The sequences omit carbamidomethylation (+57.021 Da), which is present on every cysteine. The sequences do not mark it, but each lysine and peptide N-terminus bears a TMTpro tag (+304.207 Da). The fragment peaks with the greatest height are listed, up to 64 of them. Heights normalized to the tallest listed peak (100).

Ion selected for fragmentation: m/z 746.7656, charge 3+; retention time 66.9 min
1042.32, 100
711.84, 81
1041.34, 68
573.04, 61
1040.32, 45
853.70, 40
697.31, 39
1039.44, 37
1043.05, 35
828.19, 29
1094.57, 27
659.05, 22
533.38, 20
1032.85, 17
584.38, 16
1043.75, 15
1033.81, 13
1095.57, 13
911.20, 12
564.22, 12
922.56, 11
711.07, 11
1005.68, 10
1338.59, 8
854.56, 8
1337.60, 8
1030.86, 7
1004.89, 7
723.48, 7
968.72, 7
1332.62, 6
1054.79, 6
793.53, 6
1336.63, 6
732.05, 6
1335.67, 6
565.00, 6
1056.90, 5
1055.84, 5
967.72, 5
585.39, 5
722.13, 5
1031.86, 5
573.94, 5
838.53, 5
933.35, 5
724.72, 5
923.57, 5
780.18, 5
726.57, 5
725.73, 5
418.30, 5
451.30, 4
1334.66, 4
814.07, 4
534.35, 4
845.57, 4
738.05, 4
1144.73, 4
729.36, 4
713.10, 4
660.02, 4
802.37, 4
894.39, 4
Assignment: LDFLEGDQKPLAQR (99%)
Modifications: only the fixed ones
Chemical formula: C88[13C]14H166N22[15N]4O29
Monoisotopic mass: 2237.2665 Da
Matched intensity: 34%
Bond coverage: 10 of 13
Source protein: Probable rRNA-processing protein EBP2 (EBNA1BP2, Q99848)
Organism: Homo sapiens
Assignments: 584.38 -> y5; 1144.73 -> y7; 573.04 -> y7++; 659.05 -> y9++; 723.48 -> y10++; 780.18 -> y11++; 853.70 -> y12++; 911.20 -> y13++; 418.30 -> b1; 533.38 -> b2; 793.53 -> b4; 922.56 -> b5; 1094.57 -> b7; 828.19 -> b9++; 933.35 -> b11++; 968.72 -> b12++; 1032.85 -> b13++; 534.35 -> b2 isotope; 585.39 -> y5 isotope; 923.57 -> b5 isotope; 1095.57 -> b7 isotope

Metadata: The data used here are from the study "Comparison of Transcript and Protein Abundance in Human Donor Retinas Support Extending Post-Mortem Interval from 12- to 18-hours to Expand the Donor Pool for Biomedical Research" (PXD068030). The specimen is from Homo sapiens. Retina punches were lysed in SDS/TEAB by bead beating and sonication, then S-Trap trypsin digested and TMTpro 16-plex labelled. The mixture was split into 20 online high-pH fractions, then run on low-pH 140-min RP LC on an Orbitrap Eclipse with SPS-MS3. The sample: material: retina (macular punch inferior to fovea); mixed in multiplex: post-mortem interval 12 h and 18 h, 7 donors; fraction: high pH fraction 30% acetonitrile. Digestion of the proteins employed trypsin. The spectra come from Orbitrap Eclipse, and fragmentation was by CID. Expect fragment mass errors of up to 0.5 m/z.